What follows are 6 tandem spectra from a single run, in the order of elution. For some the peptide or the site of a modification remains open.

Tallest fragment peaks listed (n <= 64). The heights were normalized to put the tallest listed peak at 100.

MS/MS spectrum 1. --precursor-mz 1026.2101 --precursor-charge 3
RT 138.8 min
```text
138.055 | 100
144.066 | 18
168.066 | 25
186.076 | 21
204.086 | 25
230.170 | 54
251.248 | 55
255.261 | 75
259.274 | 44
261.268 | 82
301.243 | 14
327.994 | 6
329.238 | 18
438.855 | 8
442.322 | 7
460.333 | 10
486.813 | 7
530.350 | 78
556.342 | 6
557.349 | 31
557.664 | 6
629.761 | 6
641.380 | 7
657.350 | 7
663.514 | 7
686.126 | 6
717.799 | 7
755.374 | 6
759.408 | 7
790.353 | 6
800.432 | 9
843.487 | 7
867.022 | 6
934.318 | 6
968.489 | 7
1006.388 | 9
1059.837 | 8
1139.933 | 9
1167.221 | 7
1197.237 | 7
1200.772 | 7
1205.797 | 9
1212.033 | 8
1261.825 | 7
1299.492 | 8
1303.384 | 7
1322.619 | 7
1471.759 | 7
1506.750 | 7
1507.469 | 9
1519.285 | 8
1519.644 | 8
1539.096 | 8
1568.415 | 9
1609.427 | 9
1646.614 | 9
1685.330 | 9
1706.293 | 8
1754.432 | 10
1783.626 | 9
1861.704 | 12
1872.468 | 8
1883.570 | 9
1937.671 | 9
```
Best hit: [TMT6plex]-VIN[Deamidated]GADK[TMT6plex]YSYTFTAENNAQPGK[TMT6plex]
How sure: 50%
Alternatives: something unlisted, probability 50%
Peak labels:
```text
138.055 | 100 "none"
144.066 | 18 "none"
168.066 | 25 "none"
186.076 | 21 "none"
204.086 | 25 "none"
230.170 | 54 "tag ion"
251.248 | 55 "none"
255.261 | 75 "none"
259.274 | 44 "none"
261.268 | 82 "none"
301.243 | 14 "a1"
327.994 | 6 "none"
329.238 | 18 "b1"
438.855 | 8 "none"
442.322 | 7 "b2"
460.333 | 10 "none"
486.813 | 7 "none"
530.350 | 78 "y3"
556.342 | 6 "none"
557.349 | 31 "b3"
557.664 | 6 "none"
629.761 | 6 "none"
641.380 | 7 "y4-NH3"
657.350 | 7 "none"
663.514 | 7 "none"
686.126 | 6 "none"
717.799 | 7 "none"
755.374 | 6 "none"
759.408 | 7 "none"
790.353 | 6 "none"
800.432 | 9 "b6"
843.487 | 7 "y6"
867.022 | 6 "none"
934.318 | 6 "none"
968.489 | 7 "none"
1006.388 | 9 "none"
1059.837 | 8 "none"
1139.933 | 9 "none"
1167.221 | 7 "none"
1197.237 | 7 "none"
1200.772 | 7 "none"
1205.797 | 9 "none"
1212.033 | 8 "none"
1261.825 | 7 "none"
1299.492 | 8 "none"
1303.384 | 7 "none"
1322.619 | 7 "none"
1471.759 | 7 "none"
1506.750 | 7 "none"
1507.469 | 9 "none"
1519.285 | 8 "none"
1519.644 | 8 "none"
1539.096 | 8 "none"
1568.415 | 9 "none"
1609.427 | 9 "none"
1646.614 | 9 "none"
1685.330 | 9 "none"
1706.293 | 8 "none"
1754.432 | 10 "none"
1783.626 | 9 "none"
1861.704 | 12 "none"
1872.468 | 8 "none"
1883.570 | 9 "none"
1937.671 | 9 "none"
```

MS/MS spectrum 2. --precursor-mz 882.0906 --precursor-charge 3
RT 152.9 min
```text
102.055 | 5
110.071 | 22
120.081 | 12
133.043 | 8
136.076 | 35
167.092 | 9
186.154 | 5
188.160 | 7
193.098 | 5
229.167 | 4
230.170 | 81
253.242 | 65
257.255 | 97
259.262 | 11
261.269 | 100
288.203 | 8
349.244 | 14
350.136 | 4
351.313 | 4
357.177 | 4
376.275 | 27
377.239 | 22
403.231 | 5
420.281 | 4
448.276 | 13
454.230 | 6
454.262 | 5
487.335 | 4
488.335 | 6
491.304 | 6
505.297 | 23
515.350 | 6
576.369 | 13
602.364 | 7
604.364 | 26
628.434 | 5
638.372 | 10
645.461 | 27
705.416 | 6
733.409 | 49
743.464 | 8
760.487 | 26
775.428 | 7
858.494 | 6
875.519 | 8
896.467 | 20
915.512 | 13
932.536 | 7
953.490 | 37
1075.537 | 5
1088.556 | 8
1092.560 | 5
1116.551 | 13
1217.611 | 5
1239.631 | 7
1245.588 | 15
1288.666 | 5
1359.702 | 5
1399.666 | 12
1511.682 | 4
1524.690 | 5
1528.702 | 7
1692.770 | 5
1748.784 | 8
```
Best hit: [TMT6plex]-FAGVEYGYEC[Carbamidomethyl]FC[Carbamidomethyl]GN[Deamidated]DLRK[TMT6plex]
How sure: 99%
Alternatives: -
Calculated mass: 2643.2503 Da
Precursor mass error: -0.1 ppm
Backbone bonds with an ion: 16 of 17
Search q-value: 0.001
Peak labels:
```text
102.055 | 5 "imm E"
110.071 | 22 "none"
120.081 | 12 "imm F"
133.043 | 8 "imm C(cam)"
136.076 | 35 "imm Y"
167.092 | 9 "none"
186.154 | 5 "none"
188.160 | 7 "none"
193.098 | 5 "none"
229.167 | 4 "none"
230.170 | 81 "tag ion"
253.242 | 65 "none"
257.255 | 97 "none"
259.262 | 11 "none"
261.269 | 100 "none"
288.203 | 8 "none"
349.244 | 14 "a1"
350.136 | 4 "internal EYG"
351.313 | 4 "none"
357.177 | 4 "internal AGVE"
376.275 | 27 "y1"
377.239 | 22 "b1"
403.231 | 5 "none"
420.281 | 4 "a2"
448.276 | 13 "b2"
454.230 | 6 "none"
454.262 | 5 "none"
487.335 | 4 "none"
488.335 | 6 "none"
491.304 | 6 "none"
505.297 | 23 "b3"
515.350 | 6 "y2-NH3"
576.369 | 13 "a4"
602.364 | 7 "none"
604.364 | 26 "b4"
628.434 | 5 "y3-NH3"
638.372 | 10 "none"
645.461 | 27 "y3"
705.416 | 6 "a5"
733.409 | 49 "b5"
743.464 | 8 "y4-NH3"
760.487 | 26 "y4"
775.428 | 7 "none"
858.494 | 6 "y5-NH3"
875.519 | 8 "y5"
896.467 | 20 "b6"
915.512 | 13 "y6-NH3"
932.536 | 7 "y6"
953.490 | 37 "b7"
1075.537 | 5 "y7-NH3"
1088.556 | 8 "a8"
1092.560 | 5 "y7"
1116.551 | 13 "b8"
1217.611 | 5 "none"
1239.631 | 7 "y8"
1245.588 | 15 "b9"
1288.666 | 5 "none"
1359.702 | 5 "none"
1399.666 | 12 "y9"
1511.682 | 4 "y10-NH3"
1524.690 | 5 "none"
1528.702 | 7 "y10"
1692.770 | 5 "none"
1748.784 | 8 "y12"
```

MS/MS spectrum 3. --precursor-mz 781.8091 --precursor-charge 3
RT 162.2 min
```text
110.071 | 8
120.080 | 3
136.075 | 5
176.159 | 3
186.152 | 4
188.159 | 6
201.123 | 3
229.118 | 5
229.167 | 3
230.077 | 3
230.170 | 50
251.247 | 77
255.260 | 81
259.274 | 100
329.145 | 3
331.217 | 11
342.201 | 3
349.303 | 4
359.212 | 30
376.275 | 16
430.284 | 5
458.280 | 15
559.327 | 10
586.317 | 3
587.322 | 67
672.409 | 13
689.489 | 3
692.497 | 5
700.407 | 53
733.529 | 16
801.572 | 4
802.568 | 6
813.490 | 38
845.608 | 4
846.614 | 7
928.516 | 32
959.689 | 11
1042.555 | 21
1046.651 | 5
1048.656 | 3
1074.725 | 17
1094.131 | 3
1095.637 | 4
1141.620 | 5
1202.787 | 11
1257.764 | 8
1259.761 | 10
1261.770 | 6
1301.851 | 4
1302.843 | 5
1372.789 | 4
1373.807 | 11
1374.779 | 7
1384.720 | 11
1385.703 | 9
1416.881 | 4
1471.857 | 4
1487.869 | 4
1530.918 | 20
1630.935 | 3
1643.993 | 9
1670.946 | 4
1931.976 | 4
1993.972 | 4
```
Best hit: [TMT6plex]-EVEIIN[Deamidated]NVQDLLK[TMT6plex]K[TMT6plex]
How sure: 85%
Alternatives: [TMT6plex]-EVEIINN[Deamidated]VQDLLK[TMT6plex]K[TMT6plex], probability 15%
Calculated mass: 2342.4029 Da
Precursor mass error: +1.1 ppm
Backbone bonds with an ion: 13 of 13
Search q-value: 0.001
Protein match: Tektin (MGAL_10B089700, A0A8B6FPY5)
Protein positions: 181-194
Taxon: Mytilus galloprovincialis
Peak labels, taking the likeliest candidate:
```text
110.071 | 8 "none"
120.080 | 3 "none"
136.075 | 5 "none"
176.159 | 3 "none"
186.152 | 4 "none"
188.159 | 6 "none"
201.123 | 3 "internal VE-CO"
229.118 | 5 "internal VE"
229.167 | 3 "none"
230.077 | 3 "internal N[Deamidated]N"
230.170 | 50 "tag ion"
251.247 | 77 "none"
255.260 | 81 "none"
259.274 | 100 "none"
329.145 | 3 "internal N[Deamidated]NV"
331.217 | 11 "a1"
342.201 | 3 "internal VEI"
349.303 | 4 "none"
359.212 | 30 "b1"
376.275 | 16 "y1"
430.284 | 5 "a2"
458.280 | 15 "b2"
559.327 | 10 "a3"
586.317 | 3 "none"
587.322 | 67 "b3"
672.409 | 13 "a4"
689.489 | 3 "none"
692.497 | 5 "none"
700.407 | 53 "b4"
733.529 | 16 "y2"
801.572 | 4 "none"
802.568 | 6 "none"
813.490 | 38 "b5"
845.608 | 4 "none"
846.614 | 7 "y3"
928.516 | 32 "b6"
959.689 | 11 "none"
1042.555 | 21 "b7"
1046.651 | 5 "none"
1048.656 | 3 "none"
1074.725 | 17 "y5"
1094.131 | 3 "none"
1095.637 | 4 "none"
1141.620 | 5 "b8"
1202.787 | 11 "y6"
1257.764 | 8 "none"
1259.761 | 10 "none"
1261.770 | 6 "none"
1301.851 | 4 "y7"
1302.843 | 5 "none"
1372.789 | 4 "none"
1373.807 | 11 "none"
1374.779 | 7 "none"
1384.720 | 11 "b10"
1385.703 | 9 "none"
1416.881 | 4 "none"
1471.857 | 4 "none"
1487.869 | 4 "none"
1530.918 | 20 "y9"
1630.935 | 3 "none"
1643.993 | 9 "y10"
1670.946 | 4 "none"
1931.976 | 4 "none"
1993.972 | 4 "none"
```

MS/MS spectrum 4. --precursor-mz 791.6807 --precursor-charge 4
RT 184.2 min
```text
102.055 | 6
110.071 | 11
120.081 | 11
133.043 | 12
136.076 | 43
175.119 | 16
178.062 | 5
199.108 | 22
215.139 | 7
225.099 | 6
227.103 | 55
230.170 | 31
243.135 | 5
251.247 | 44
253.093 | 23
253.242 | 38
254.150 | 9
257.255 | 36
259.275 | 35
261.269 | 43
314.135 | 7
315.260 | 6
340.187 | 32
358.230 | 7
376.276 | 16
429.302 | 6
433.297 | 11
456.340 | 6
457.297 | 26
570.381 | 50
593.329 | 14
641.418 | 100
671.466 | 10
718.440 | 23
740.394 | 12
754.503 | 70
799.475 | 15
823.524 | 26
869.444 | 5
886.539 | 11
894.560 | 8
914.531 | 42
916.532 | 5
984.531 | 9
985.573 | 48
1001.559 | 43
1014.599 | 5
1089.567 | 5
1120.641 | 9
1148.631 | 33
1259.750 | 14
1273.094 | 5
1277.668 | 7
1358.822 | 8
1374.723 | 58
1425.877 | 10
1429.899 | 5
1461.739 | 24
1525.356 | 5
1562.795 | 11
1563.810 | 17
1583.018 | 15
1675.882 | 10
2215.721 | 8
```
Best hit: [TMT6plex]-QVIALC[Carbamidomethyl]AYPELLTSPEFPADAK[TMT6plex]DR selected as M+1
How sure: 99%
Alternatives: -
Calculated mass: 3161.6837 Da
Backbone bonds with an ion: 16 of 23
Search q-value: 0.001
Protein match: alanine transaminase (MGAL_10B047857, A0A8B6EIW3)
Protein positions: 82-105
Taxon: Mytilus galloprovincialis
Peak labels:
```text
102.055 | 6 "imm E"
110.071 | 11 "none"
120.081 | 11 "imm F"
133.043 | 12 "imm C(cam)"
136.076 | 43 "imm Y"
175.119 | 16 "y1"
178.062 | 5 "none"
199.108 | 22 "internal PE-CO"
215.139 | 7 "internal LT"
225.099 | 6 "none"
227.103 | 55 "internal PE"
230.170 | 31 "tag ion"
243.135 | 5 "internal EL"
251.247 | 44 "none"
253.093 | 23 "none"
253.242 | 38 "none"
254.150 | 9 "none"
257.255 | 36 "none"
259.275 | 35 "none"
261.269 | 43 "none"
314.135 | 7 "internal SPE"
315.260 | 6 "none"
340.187 | 32 "internal PEL"
358.230 | 7 "b1"
376.276 | 16 "none"
429.302 | 6 "a2"
433.297 | 11 "none"
456.340 | 6 "none"
457.297 | 26 "b2"
570.381 | 50 "b3"
593.329 | 14 "none"
641.418 | 100 "b4"
671.466 | 10 "none"
718.440 | 23 "y4"
740.394 | 12 "none"
754.503 | 70 "b5"
799.475 | 15 "none"
823.524 | 26 "none"
869.444 | 5 "none"
886.539 | 11 "a6"
894.560 | 8 "none"
914.531 | 42 "b6"
916.532 | 5 "none"
984.531 | 9 "y7-NH3"
985.573 | 48 "b7"
1001.559 | 43 "y7"
1014.599 | 5 "none"
1089.567 | 5 "y17(2+)"
1120.641 | 9 "a8"
1148.631 | 33 "b8"
1259.750 | 14 "none"
1273.094 | 5 "none"
1277.668 | 7 "y9"
1358.822 | 8 "none"
1374.723 | 58 "b10"
1425.877 | 10 "none"
1429.899 | 5 "none"
1461.739 | 24 "y11"
1525.356 | 5 "none"
1562.795 | 11 "y12"
1563.810 | 17 "y12 M+1"
1583.018 | 15 "none"
1675.882 | 10 "y13"
2215.721 | 8 "none"
```

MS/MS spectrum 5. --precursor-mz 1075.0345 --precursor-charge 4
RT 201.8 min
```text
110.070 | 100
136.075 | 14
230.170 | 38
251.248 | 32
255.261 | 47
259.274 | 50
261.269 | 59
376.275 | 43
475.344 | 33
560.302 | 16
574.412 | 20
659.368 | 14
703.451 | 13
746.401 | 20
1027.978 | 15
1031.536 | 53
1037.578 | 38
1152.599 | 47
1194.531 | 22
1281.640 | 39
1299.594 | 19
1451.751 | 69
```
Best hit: [TMT6plex]-GSWVSVADMLADRDC[Carbamidomethyl]DYNTPLHLAVEN[Deamidated]GNYEVVK[TMT6plex]
How sure: 85%
Alternatives: something unlisted, probability 15%
Calculated mass: 4296.0873 Da
Precursor mass error: +5.0 ppm
Backbone bonds with an ion: 12 of 33
Protein match: Ion transport domain-containing protein (MGAL_10B009015, A0A8B6GIP7)
Protein positions: 366-399
Taxon: Mytilus galloprovincialis
Peak labels:
```text
110.070 | 100 "imm H"
136.075 | 14 "imm Y"
230.170 | 38 "tag ion"
251.248 | 32 "none"
255.261 | 47 "none"
259.274 | 50 "none"
261.269 | 59 "none"
376.275 | 43 "y1"
475.344 | 33 "y2"
560.302 | 16 "b3"
574.412 | 20 "y3"
659.368 | 14 "b4"
703.451 | 13 "y4"
746.401 | 20 "b5"
1027.978 | 15 "none"
1031.536 | 53 "b8"
1037.578 | 38 "y7"
1152.599 | 47 "y8"
1194.531 | 22 "none"
1281.640 | 39 "y9"
1299.594 | 19 "none"
1451.751 | 69 "y11"
```

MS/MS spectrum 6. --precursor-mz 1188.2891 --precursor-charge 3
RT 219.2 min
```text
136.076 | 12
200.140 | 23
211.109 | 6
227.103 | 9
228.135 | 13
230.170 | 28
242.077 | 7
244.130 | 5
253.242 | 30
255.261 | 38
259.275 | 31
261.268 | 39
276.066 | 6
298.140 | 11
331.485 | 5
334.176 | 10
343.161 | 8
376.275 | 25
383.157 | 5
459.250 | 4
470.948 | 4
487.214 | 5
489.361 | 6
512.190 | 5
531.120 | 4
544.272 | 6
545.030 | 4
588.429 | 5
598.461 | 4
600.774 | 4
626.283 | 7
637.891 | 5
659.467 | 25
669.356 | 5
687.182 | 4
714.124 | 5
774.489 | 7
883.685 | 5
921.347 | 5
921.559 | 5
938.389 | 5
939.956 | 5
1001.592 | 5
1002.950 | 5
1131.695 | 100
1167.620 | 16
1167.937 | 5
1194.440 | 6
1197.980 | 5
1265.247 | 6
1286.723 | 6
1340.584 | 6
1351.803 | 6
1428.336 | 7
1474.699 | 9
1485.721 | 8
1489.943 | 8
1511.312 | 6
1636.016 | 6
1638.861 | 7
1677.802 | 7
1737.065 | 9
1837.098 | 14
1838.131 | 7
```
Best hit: NLDSGVGLYAC[Carbamidomethyl]DPEAYTTFK[TMT6plex]PLFDAVIK[TMT6plex]
How sure: 90%
Alternatives: -
Calculated mass: 3561.8471 Da
Precursor mass error: -0.5 ppm
Backbone bonds with an ion: 13 of 27
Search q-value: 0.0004
Protein match: Arginine kinase (MGAL_10B039074, A0A8B6G3L2)
Protein positions: 76-103
Taxon: Mytilus galloprovincialis
Peak labels:
```text
136.076 | 12 "imm Y"
200.140 | 23 "a2"
211.109 | 6 "b2-NH3"
227.103 | 9 "none"
228.135 | 13 "b2"
230.170 | 28 "tag ion"
242.077 | 7 "none"
244.130 | 5 "internal SGV"
253.242 | 30 "none"
255.261 | 38 "none"
259.275 | 31 "none"
261.268 | 39 "none"
276.066 | 6 "none"
298.140 | 11 "internal PEA"
331.485 | 5 "none"
334.176 | 10 "internal GLY"
343.161 | 8 "b3"
376.275 | 25 "y1"
383.157 | 5 "none"
459.250 | 4 "none"
470.948 | 4 "none"
487.214 | 5 "b5"
489.361 | 6 "y2"
512.190 | 5 "none"
531.120 | 4 "none"
544.272 | 6 "internal PLFDA"
545.030 | 4 "none"
588.429 | 5 "y3"
598.461 | 4 "none"
600.774 | 4 "none"
626.283 | 7 "b7-NH3"
637.891 | 5 "none"
659.467 | 25 "y4"
669.356 | 5 "none"
687.182 | 4 "none"
714.124 | 5 "none"
774.489 | 7 "y5"
883.685 | 5 "none"
921.347 | 5 "none"
921.559 | 5 "y6"
938.389 | 5 "none"
939.956 | 5 "none"
1001.592 | 5 "none"
1002.950 | 5 "none"
1131.695 | 100 "y8"
1167.620 | 16 "none"
1167.937 | 5 "none"
1194.440 | 6 "none"
1197.980 | 5 "none"
1265.247 | 6 "none"
1286.723 | 6 "none"
1340.584 | 6 "none"
1351.803 | 6 "none"
1428.336 | 7 "none"
1474.699 | 9 "none"
1485.721 | 8 "none"
1489.943 | 8 "none"
1511.312 | 6 "none"
1636.016 | 6 "y10"
1638.861 | 7 "none"
1677.802 | 7 "none"
1737.065 | 9 "y11"
1837.098 | 14 "none"
1838.131 | 7 "y12"
```

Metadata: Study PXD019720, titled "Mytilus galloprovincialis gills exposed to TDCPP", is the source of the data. Source species: Mytilus galloprovincialis. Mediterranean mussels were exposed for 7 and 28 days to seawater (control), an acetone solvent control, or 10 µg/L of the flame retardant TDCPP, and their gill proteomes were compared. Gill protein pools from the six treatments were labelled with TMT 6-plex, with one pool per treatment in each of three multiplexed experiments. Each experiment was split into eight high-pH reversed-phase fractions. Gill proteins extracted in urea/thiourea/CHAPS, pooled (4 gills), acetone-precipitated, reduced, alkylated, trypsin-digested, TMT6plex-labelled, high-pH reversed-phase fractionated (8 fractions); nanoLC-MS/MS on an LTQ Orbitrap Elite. Conditions of this sample: run type: fraction series; material: gills; mixed conditions: control, solvent control (acetone) and TDCPP 10 µg/L at 7 and 28 days; extract: high pH reversed-phase peptide fraction; fraction: fraction 5. Digestion of the proteins employed trypsin. Instrument | LTQ Orbitrap Elite.